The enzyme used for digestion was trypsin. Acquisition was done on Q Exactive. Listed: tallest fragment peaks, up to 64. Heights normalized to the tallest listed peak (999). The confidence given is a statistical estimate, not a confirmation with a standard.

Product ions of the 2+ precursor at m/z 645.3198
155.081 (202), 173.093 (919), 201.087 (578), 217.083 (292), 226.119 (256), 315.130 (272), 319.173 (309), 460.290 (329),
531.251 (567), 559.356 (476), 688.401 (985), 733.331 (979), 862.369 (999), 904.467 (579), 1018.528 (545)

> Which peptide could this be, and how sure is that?
EAANSEEVALTR
Match confidence: confident
Other possibilities: none

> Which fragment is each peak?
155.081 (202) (none), 173.093 (919) (a2), 201.087 (578) (b2), 217.083 (292) (SE internal), 226.119 (256) (none), 315.130 (272) (none), 319.173 (309) (none), 460.290 (329) (y4),
531.251 (567) (none), 559.356 (476) (y5), 688.401 (985) (y6), 733.331 (979) (none), 862.369 (999) (none), 904.467 (579) (y8), 1018.528 (545) (y9)

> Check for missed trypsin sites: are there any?
Count: 0.

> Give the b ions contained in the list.
b2.

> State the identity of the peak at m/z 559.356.
m/z 559.356 corresponds to y5, i.e. the last 5 residues (VALTR), charge 1+.

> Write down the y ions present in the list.
y4, y5, y6, y8 and y9.